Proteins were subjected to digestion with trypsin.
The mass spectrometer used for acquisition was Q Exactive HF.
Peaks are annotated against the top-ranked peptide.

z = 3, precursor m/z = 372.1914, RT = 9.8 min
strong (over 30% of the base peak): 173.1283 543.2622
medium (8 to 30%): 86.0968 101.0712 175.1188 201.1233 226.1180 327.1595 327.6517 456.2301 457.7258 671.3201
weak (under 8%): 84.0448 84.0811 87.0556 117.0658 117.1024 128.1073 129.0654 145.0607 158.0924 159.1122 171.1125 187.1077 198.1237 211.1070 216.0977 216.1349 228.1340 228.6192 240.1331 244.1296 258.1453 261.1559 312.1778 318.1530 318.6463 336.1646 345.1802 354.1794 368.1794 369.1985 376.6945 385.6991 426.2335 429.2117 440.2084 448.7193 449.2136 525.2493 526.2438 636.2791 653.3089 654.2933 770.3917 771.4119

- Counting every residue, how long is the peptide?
  11 residues in total.

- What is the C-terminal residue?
  It is arginine (R).

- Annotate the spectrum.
  imm Q-NH3 at 84.0448; imm L/I at 86.0968; imm Q at 101.0712; int. GS-CO at 117.0658; int. GS at 145.0607; y1-NH3 at 158.0924; int. SV-CO at 159.1122; int. LG at 171.1125; a2 at 173.1283; y1 at 175.1188; int. SV at 187.1077; b2 at 201.1233; int. QS at 216.0977; int. GSV-H2O at 226.1180; int. VQ at 228.1340; y4++ at 228.6192; b3-H2O at 240.1331; int. GSV at 244.1296; b3 at 258.1453; y2 at 312.1778; y6-H2O++ at 327.1595; y6-NH3++ at 327.6517; y6++ at 336.1646; b4 at 345.1802; y3 at 369.1985; y7-H2O++ at 376.6945; y7++ at 385.6991; b5-H2O at 426.2335; y8++ at 429.2117; y9-H2O++ at 448.7193; y9-NH3++ at 449.2136; y4 at 456.2301; y9++ at 457.7258; y5-H2O at 525.2493; y5-NH3 at 526.2438; y5 at 543.2622; y6-H2O at 653.3089; y6-NH3 at 654.2933; y6 at 671.3201; y7 at 770.3917

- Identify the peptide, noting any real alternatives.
  1. SLGSVQSSGHR - 99%

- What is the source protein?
  KRT18 protein (KRT18, A6H7D3), residues 27 to 37.